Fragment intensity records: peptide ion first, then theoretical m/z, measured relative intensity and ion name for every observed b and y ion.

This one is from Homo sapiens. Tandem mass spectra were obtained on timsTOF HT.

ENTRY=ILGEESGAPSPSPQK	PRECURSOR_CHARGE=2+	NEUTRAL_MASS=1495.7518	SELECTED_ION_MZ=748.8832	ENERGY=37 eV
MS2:
227.175 : 79 <b(2)>
284.197 : 35 <b(3)>
372.224 : 53 <y(3)>
413.239 : 38 <b(4)>
542.282 : 94 <b(5)>
556.309 : 33 <y(5)>
629.314 : 41 <b(6)>
686.336 : 100 <b(7)>
740.394 : 55 <y(7)>
757.373 : 56 <b(8)>
811.431 : 58 <y(8)>
868.452 : 68 <y(9)>
941.457 : 40 <b(10)>
955.484 : 51 <y(10)>
1084.527 : 83 <y(11)>
1125.542 : 50 <b(12)>
1270.591 : 47 <y(13)>

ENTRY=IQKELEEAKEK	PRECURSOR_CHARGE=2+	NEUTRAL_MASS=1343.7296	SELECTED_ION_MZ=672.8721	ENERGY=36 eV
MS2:
499.287 : 26 <b(4)>
612.372 : 70 <b(5)>
741.414 : 22 <b(6)>
846.457 : 32 <y(7)>
941.494 : 54 <b(8)>
975.499 : 100 <y(8)>
1103.594 : 24 <y(9)>

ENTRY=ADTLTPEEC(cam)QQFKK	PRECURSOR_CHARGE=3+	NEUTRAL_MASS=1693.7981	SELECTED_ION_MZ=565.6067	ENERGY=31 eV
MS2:
275.208 : 28 <y(2)>
288.119 : 99 <b(3)>
502.251 : 30 <b(5)>
548.758 : 33 <y(8)++>
597.285 : 100 <y(9)++>
647.808 : 54 <y(10)++>
838.424 : 17 <y(6)>
967.467 : 21 <y(7)>
1096.509 : 34 <y(8)>
1193.562 : 56 <y(9)>
1294.610 : 26 <y(10)>

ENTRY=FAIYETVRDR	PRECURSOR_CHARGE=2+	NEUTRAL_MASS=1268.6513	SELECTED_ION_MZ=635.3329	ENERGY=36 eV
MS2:
332.197 : 61 <b(3)>
495.260 : 75 <b(4)>
624.303 : 67 <b(5)>
646.363 : 49 <y(5)>
775.406 : 65 <y(6)>
938.469 : 100 <y(7)>
980.520 : 62 <b(8)>
1051.553 : 88 <y(8)>
1095.547 : 36 <b(9)>

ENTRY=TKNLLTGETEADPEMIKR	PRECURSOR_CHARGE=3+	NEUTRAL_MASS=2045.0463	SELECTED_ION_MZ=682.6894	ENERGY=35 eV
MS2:
303.214 : 67 <y(2)>
344.193 : 26 <b(3)>
387.221 : 55 <y(6)++>
444.734 : 39 <y(7)++>
457.277 : 31 <b(4)>
544.285 : 55 <b(10)++>
547.338 : 28 <y(4)>
570.361 : 48 <b(5)>
579.804 : 59 <b(11)++>
595.298 : 52 <y(10)++>
671.409 : 72 <b(6)>
676.381 : 47 <y(5)>
688.330 : 50 <y(12)++>
738.854 : 86 <y(13)++>
750.365 : 44 <b(14)++>
773.434 : 100 <y(6)>
795.396 : 41 <y(14)++>
851.938 : 28 <y(15)++>
857.473 : 31 <b(8)>
888.461 : 55 <y(7)>
908.959 : 61 <y(16)++>
958.520 : 14 <b(9)>
959.498 : 26 <y(8)>
1088.541 : 31 <y(9)>
1189.588 : 28 <y(10)>
1273.627 : 27 <b(12)>

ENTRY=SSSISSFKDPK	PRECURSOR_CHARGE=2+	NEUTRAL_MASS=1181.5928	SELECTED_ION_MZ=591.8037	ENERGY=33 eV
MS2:
244.166 : 100 <y(2)>
262.103 : 46 <b(3)>
359.193 : 47 <y(3)>
375.187 : 21 <b(4)>
462.219 : 22 <b(5)>
487.287 : 18 <y(4)>
721.388 : 25 <y(6)>
808.420 : 65 <y(7)>
824.415 : 13 <b(8)>
921.504 : 26 <y(8)>
939.442 : 63 <b(9)>
1008.536 : 34 <y(9)>
1095.568 : 29 <y(10)>

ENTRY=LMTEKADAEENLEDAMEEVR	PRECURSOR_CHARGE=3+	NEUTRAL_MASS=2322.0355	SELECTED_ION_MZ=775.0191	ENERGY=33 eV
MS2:
245.132 : 85 <b(2)>
346.180 : 64 <b(3)>
475.222 : 49 <b(4)>
489.713 : 71 <y(8)++>
532.273 : 62 <y(4)>
546.255 : 84 <y(9)++>
616.777 : 70 <b(11)++>
663.313 : 100 <y(5)>
673.319 : 80 <b(12)++>
674.354 : 35 <b(6)>
734.350 : 50 <y(6)>
737.840 : 67 <b(13)++>
767.838 : 51 <y(13)++>
795.354 : 55 <b(14)++>
830.872 : 88 <b(15)++>
849.377 : 25 <y(7)>
860.418 : 76 <b(8)>
978.420 : 82 <y(8)>
989.439 : 30 <y(17)++>
989.461 : 61 <b(9)>
1105.483 : 39 <y(19)++>
1118.503 : 27 <b(10)>
1205.547 : 55 <y(10)>
1232.546 : 79 <b(11)>
1345.630 : 83 <b(12)>

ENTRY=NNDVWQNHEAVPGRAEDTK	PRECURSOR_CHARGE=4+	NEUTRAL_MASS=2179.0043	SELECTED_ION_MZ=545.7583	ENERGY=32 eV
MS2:
248.160 : 85 <y(2)>
344.120 : 71 <b(3)>
522.278 : 80 <y(10)++>
586.799 : 31 <y(11)++>
655.328 : 31 <y(12)++>
731.329 : 33 <b(13)++>
776.379 : 21 <y(14)++>
776.390 : 25 <y(7)>
869.419 : 42 <y(15)++>
871.369 : 23 <b(7)>
873.442 : 45 <y(8)>
918.953 : 100 <y(16)++>
972.511 : 78 <y(9)>
1043.548 : 18 <y(10)>
1172.591 : 22 <y(11)>

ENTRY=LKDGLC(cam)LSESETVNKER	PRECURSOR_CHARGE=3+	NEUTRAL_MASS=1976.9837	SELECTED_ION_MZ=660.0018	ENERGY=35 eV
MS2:
242.186 : 100 <b(2)>
432.257 : 38 <y(3)>
546.270 : 63 <y(9)++>
546.299 : 27 <y(4)>
645.368 : 69 <y(5)>
646.328 : 64 <y(11)++>
726.343 : 61 <y(12)++>
746.416 : 51 <y(6)>
800.433 : 51 <b(7)>
811.396 : 57 <y(14)++>
868.910 : 55 <y(15)++>
875.458 : 34 <y(7)>
932.957 : 34 <y(16)++>
962.490 : 30 <y(8)>
1178.565 : 24 <y(10)>
1291.649 : 35 <y(11)>
1333.630 : 16 <b(12)>